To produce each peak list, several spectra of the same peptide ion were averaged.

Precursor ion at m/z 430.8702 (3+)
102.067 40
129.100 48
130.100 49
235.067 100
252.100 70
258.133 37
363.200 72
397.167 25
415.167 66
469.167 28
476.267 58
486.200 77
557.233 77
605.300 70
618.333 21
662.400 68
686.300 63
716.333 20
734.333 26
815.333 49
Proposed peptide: NHYAAEEISEK (almost certain)
Mods: none
Calculated mass: 1289.5888 Da
Intensity explained: 74%
Protein's organism: Rattus norvegicus
Annotated peaks: y1-H2O (129.100) | b2 (252.100) | y2-H2O (258.133) | y3 (363.200) | b3-H2O (397.167) | b3 (415.167) | b4-NH3 (469.167) | y4 (476.267) | b4 (486.200) | b5 (557.233) | y5 (605.300) | b6 (686.300) | y6-H2O (716.333) | y6 (734.333) | b7 (815.333)

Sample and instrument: Species sampled: Rattus norvegicus. Which fragmentation method? CID.